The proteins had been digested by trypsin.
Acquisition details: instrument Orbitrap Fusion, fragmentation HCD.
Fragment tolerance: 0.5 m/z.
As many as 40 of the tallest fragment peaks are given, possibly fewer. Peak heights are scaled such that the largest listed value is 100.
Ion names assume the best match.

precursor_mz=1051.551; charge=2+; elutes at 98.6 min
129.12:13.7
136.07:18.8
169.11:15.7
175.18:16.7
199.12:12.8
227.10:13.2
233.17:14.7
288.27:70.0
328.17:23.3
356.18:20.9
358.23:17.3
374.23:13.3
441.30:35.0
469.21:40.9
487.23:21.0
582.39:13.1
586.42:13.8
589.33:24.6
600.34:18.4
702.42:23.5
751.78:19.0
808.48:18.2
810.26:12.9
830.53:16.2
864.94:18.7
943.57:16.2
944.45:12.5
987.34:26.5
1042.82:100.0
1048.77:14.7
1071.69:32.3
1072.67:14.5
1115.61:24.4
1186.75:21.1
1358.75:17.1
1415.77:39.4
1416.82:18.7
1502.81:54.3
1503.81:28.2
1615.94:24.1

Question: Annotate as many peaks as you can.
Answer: y1 175.18 | a2 199.12 | b2 227.10 | y2 288.27 | b3-H2O 356.18 | b3 374.23 | b4-H2O 469.21 | b4 487.23 | b5-H2O 582.39 | y4 589.33 | b5 600.34 | y5 702.42 | y14(2+) 751.78 | y15(2+) 808.48 | y6 830.53 | y16(2+) 864.94 | y7 943.57 | y7 13C 944.45 | y18(2+) 987.34 | prec-H2O(2+) 1042.82 | y9 1071.69 | y9 13C 1072.67 | y10 1186.75 | y12 1358.75 | y13 1415.77 | y13 13C 1416.82 | y14 1502.81 | y14 13C 1503.81 | y15 1615.94

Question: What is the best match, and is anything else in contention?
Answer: EPFLLSGGDDGALKIWDLR
Conf.: 99%
Other candidates: none found

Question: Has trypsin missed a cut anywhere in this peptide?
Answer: Yes, 1; the enzyme did not cut after K14.

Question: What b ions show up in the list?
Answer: b2, b3, b4 and b5.

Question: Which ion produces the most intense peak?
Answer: At m/z 1042.82 the ion is prec-H2O(2+), which denotes the whole peptide after loss of water.